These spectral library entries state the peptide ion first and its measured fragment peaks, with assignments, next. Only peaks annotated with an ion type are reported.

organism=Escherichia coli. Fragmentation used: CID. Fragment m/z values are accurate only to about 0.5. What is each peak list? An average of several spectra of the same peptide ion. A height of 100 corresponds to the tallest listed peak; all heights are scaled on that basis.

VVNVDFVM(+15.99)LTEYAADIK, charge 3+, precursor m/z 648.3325
446.3(24) y_4
517.3(42) y_5
558.9(38) b_10-18(2+)
674.3(23) b_6
680.4(100) y_6
681.4(29) y_6 M+1
749.6(39) b_13(2+)
766.6(21) y_13(2+)
773.5(42) b_7
785.2(30) b_14(2+)
809.4(66) y_7
810.4(35) y_7 M+1
816.2(19) y_14(2+)
842.7(20) b_15(2+)
873.2(56) y_15(2+)
910.5(32) y_8
911.5(21) y_8 M+1
920.5(32) b_8
921.5(17) b_8 M+1
Confidence: near certain, 99%

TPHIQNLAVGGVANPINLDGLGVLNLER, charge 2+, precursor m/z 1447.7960
531.5(4) y_4
644.4(5) y_5
776.7(7) a_7
800.7(6) y_7
801.7(2) y_7 M+1
875.5(6) b_8
970.6(35) y_9
971.7(14) y_9 M+1
974.7(8) b_9
975.6(5) b_9 M+1
1014.7(3) b_10-17
1060.9(2) a_11
1198.8(2) y_11
1258.7(7) b_13
1259.6(5) b_13 M+1
1348.7(100) y_26(2+)
1372.8(7) b_14
1426.1(21) y_13
1427.1(5) y_13 M+1
1523.1(29) y_14
1524.0(4) y_14 M+1
1582.8(3) b_16
1637.0(8) y_15
1708.1(10) y_16
1864.1(8) y_18
1865.1(5) y_18 M+1
1921.0(17) y_19
1922.1(18) y_19 M+1
1925.3(14) b_19
1926.2(13) b_19 M+1
Confidence: near certain, 99%

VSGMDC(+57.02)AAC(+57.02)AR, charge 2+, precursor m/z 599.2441
226.2(11) b_3-18
244.1(6) b_3
246.2(10) y_2
406.2(58) y_3
407.2(10) y_3 M+1
477.2(55) y_4
478.3(13) y_4 M+1
490.2(26) b_5
506.1(43) y_9(2+)
548.2(48) y_5
549.9(93) y_10(2+)
650.2(7) b_6
693.3(6) a_7
708.3(73) y_6
709.3(21) y_6 M+1
721.2(13) b_7
823.3(100) y_7
824.3(38) y_7 M+1
1011.3(38) y_9
1012.4(21) y_9 M+1
1023.3(6) b_10
1098.4(8) y_10
Confidence: near certain, 99%